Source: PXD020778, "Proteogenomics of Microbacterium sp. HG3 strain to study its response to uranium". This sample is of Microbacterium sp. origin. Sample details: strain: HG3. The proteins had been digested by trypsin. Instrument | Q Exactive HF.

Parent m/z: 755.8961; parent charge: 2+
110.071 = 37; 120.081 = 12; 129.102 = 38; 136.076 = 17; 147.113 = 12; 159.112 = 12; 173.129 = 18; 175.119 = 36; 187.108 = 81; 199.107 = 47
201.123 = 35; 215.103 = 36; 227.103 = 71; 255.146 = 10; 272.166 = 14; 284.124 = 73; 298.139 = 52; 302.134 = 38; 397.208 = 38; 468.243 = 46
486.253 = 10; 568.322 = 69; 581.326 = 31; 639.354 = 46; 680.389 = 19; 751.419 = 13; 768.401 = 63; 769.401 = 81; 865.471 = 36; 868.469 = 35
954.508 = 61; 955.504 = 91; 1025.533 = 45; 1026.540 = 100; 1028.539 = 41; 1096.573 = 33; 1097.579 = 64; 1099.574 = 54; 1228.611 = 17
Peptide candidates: {"DVSLAASVEAPAGAPR": "high"}
Formula: C64H107N19O23; Precursor mass error: -0.7 ppm; Intensity explained: 48%; Backbone bonds with an ion: 9 of 15; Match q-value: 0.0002
Fragment ions: 175.119 is y1 +R, 568.322 is y6, 639.354 is y7 +A, 768.401 is y8 +E, 954.508 is y10 +SV, 1025.533 is y11 +A, 1096.573 is y12 +A, 215.103 is b2 +DV, 302.134 is b3 +S, 486.253 is b5 +LA, 255.146 is y2-NH3, 284.124 is b3-H2O, 397.208 is b4-H2O, 468.243 is b5-H2O, 187.108 is a2, 173.129 is internal SL-CO, 201.123 is internal SL, 298.139 is internal EAP